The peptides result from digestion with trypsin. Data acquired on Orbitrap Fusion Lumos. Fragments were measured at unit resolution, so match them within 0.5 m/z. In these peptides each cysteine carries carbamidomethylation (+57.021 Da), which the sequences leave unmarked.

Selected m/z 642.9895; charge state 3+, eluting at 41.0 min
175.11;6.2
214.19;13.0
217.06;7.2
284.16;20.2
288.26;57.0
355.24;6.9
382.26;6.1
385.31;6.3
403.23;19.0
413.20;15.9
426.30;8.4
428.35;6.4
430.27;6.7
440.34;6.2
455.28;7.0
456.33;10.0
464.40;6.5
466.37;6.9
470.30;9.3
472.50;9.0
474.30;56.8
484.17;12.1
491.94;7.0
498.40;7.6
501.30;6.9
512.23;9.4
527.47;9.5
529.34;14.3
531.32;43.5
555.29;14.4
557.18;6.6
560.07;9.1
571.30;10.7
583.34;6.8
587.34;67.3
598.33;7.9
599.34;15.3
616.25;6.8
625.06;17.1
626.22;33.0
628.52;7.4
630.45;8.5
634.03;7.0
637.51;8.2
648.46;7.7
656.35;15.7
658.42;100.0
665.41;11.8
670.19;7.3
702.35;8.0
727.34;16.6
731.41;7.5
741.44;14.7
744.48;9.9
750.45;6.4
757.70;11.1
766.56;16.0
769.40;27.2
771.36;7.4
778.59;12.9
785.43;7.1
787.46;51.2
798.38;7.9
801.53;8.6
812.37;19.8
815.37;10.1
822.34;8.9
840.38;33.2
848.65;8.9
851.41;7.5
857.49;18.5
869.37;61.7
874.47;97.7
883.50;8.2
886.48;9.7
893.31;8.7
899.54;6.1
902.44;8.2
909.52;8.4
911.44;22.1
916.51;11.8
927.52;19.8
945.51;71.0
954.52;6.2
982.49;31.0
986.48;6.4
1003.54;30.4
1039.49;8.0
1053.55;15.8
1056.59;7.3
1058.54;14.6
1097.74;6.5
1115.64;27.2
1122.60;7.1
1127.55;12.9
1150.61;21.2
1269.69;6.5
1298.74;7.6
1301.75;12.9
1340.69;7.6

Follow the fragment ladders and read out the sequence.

The precursor at m/z 642.9895, charge 3+, has a neutral mass of 1925.947 Da.

Beginning at water plus a proton (19.018), read the y ions from the C-terminus:
y1 175.11: +156.09 = R
y2 288.26: +113.15 = L/I
y3 403.23: +114.97 = D
y4 474.30: +71.07 = A
y5 587.34: +113.04 = L/I
y6 658.42: +71.08 = A
y7 787.46: +129.04 = E
y8 874.47: +87.01 = S
y9 945.51: +71.04 = A
y10 1058.54: +113.03 = L/I
y11 1115.64: +57.10 = G
y12 1301.75: +186.11 = W
Delta mass, final y ion to intact peptide (MH+): 625.20 = unidentified residues

b ions: N-terminus first, starting mass one proton (1.007):
b 214.19: +213.18 = a gap, perhaps G + R, or N + V
b 626.22: +412.03 = unidentified residues
b 812.37: +186.15 = W
b 869.37: +57.00 = G
b 982.49: +113.12 = L/I
b 1053.55: +71.06 = A
b 1269.69: +216.14 = a gap, perhaps D + T, or E + S
b 1340.69: +71.00 = A

Combined: [213.18 Da][412.03 Da]WGLASEALADLR. These steps give only the mass of each gap. L stands for leucine or isoleucine, which have the same mass.

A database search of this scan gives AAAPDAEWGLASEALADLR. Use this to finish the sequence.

213.18 = AAA (calculated 213.111)
412.03 = PDAE (calculated 412.159)
Total: 1925.948 Da calculated, 1925.947 Da from the precursor.

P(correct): 0.99
What each peak is: y_6 at 658.42, y_8 at 874.47, y_9 at 945.51, y_5 at 587.34, b_9 at 869.37, y_2 at 288.26, y_4 at 474.30, y_7 at 787.46, b_7 at 626.22, b_10 at 982.49, y_11 at 1115.64, y_7-H2O at 769.40, b_8 at 812.37, y_9-H2O at 927.52, y_3 at 403.23, y_16++ or y_8-NH3 at 857.49, b_15++ at 727.34, b_11 at 1053.55, y_10 at 1058.54, b_3 at 214.19, y_12 at 1301.75, y_4-H2O at 456.33, b_11++ at 527.47, y_17++ at 893.31, b_5 or b_9-H2O++ at 426.30, a_7 at 598.33, b_14 at 1340.69, b_9-H2O at 851.41, b_12-H2O at 1122.60, b_10++ at 491.94, y_9-H2O++ at 464.40, b_13 at 1269.69, y_1 at 175.11